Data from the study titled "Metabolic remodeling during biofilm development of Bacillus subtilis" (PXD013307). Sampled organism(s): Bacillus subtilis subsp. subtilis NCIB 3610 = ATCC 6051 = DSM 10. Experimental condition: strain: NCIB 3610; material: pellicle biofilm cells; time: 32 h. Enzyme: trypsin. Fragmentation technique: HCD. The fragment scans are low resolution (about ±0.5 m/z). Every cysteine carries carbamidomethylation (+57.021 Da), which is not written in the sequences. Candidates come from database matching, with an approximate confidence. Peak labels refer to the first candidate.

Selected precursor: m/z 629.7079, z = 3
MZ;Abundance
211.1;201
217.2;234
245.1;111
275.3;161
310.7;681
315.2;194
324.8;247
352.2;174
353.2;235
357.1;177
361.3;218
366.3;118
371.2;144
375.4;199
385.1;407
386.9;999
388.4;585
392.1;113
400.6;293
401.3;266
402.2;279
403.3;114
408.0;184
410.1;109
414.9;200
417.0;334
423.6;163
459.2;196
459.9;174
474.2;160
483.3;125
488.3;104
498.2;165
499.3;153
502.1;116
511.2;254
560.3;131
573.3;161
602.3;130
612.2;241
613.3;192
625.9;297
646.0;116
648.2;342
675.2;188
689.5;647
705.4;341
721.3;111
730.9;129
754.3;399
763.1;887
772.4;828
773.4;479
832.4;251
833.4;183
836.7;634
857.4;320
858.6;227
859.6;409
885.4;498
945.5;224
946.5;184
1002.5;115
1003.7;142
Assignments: y2 275.3 | y3-NH3 371.2 | y12³⁺ or y7²⁺ 386.9 | y3 388.4 | b11²⁺ 502.1 | y13²⁺ 648.2 | y6 675.2 | y15²⁺ 754.3 | y7 772.4 | y7 13C 773.4 | y8 885.4 | b10 945.5 | b11 1002.5
Top hit: GLPLVLHGGTGIPTADIKK (confidence 0.99)
Formula: C86H147N23O24; Precursor error: +1.6 ppm; Share of listed intensity explained: 29%; Cleavages seen: 8 of 18; Source protein: Probable fructose-bisphosphate aldolase (fbaA, P13243); Species: Bacillus subtilis; Order taken from the database: G1-L4, V5-L6, H7-T10, T14-D16